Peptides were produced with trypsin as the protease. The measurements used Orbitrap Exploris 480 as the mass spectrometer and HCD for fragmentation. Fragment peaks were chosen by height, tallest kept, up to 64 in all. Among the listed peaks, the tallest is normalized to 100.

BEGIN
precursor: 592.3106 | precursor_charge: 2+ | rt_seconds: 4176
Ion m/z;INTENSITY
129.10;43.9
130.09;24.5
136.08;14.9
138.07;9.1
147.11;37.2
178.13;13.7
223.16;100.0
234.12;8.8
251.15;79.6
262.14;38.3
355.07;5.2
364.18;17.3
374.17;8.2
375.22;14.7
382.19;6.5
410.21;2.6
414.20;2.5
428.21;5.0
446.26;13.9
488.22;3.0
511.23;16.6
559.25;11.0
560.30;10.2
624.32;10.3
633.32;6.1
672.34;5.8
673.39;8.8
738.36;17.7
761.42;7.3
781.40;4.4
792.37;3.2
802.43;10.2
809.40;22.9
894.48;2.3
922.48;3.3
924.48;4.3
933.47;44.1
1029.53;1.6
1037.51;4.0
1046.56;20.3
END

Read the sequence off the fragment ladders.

Converting the precursor at m/z 592.3106 (2+) to neutral mass gives 1182.607 Da.

y series | from C-terminus | start H2O + H+ (19.018):
y1 147.11: +128.09 = K
y2 262.14: +115.03 = D
y3 375.22: +113.08 = L/I
y4 446.26: +71.04 = A
y5 560.30: +114.04 = N
y6 673.39: +113.09 = L/I
y7 802.43: +129.04 = E
y8 933.47: +131.04 = M
y9 1046.56: +113.09 = L/I
Subtract the last y ion from the whole peptide (MH+): 137.05 = H

The b-ion series, read from the N-terminus, with a start of 1.007 (one proton):
b2 251.15: +250.14 = a gap that may be H + L/I (this step gives no order)
b3 382.19: +131.04 = M
b4 511.23: +129.04 = E
b5 624.32: +113.09 = L/I
b6 738.36: +114.04 = N
b7 809.40: +71.04 = A
b8 922.48: +113.08 = L/I
b9 1037.51: +115.03 = D
Gap between the last b ion and the whole peptide (MH+, less water): 128.09 = K

Calculated mass 1182.607 Da; matched peptide HLMELNALDK. The masses do not tell L from I, so that choice is not read from the ladders.

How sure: 0.99
Identified fragments: y1-H2O at 129.10, y1-NH3 at 130.09, y1 at 147.11, a2 at 223.16, b2 at 251.15, y2 at 262.14, b3-H2O at 364.18, int LME at 374.17, y3 at 375.22, b3 at 382.19, int NALD at 414.20, int ELNA at 428.21, y4 at 446.26, int MELN at 488.22, b4 at 511.23, y5 at 560.30, b5 at 624.32, y6 at 673.39, b6 at 738.36, a7 at 781.40, b7-NH3 at 792.37, y7 at 802.43, b7 at 809.40, a8 at 894.48, b8 at 922.48, y8 at 933.47, y9-NH3 at 1029.53, b9 at 1037.51, y9 at 1046.56